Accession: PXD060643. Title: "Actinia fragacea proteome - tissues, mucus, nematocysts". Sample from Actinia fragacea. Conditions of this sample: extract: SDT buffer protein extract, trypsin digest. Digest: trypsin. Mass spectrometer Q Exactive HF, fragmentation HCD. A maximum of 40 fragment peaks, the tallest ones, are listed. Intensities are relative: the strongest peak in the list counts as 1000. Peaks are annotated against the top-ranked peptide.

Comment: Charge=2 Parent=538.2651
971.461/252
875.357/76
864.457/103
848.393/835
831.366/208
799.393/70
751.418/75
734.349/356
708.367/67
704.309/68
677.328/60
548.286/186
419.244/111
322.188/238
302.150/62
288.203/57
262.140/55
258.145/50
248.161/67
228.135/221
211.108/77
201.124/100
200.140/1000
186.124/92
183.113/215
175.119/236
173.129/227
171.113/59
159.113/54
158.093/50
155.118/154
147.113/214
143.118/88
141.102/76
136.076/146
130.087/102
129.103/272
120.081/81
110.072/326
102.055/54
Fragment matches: 175.119 = y1 +R, 288.203 = y2 +L, 419.244 = y3 +M, 548.286 = y4 +E, 677.328 = y5 +E, 734.349 = y6 +G, 848.393 = y7 +N, 228.135 = b2 +NL, 158.093 = y1-NH3, 831.366 = y7-NH3, 211.108 = b2-NH3, 200.140 = a2, 102.055 = E immonium
Sequence: NLNGEEMLR (prob. 0.99)
PTMs: none; Formula: C43H74N14O16S; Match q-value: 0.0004; Protein match: Aminopeptidase N-like (LOC116293747, A0A6P8HWU7); Location: 135-143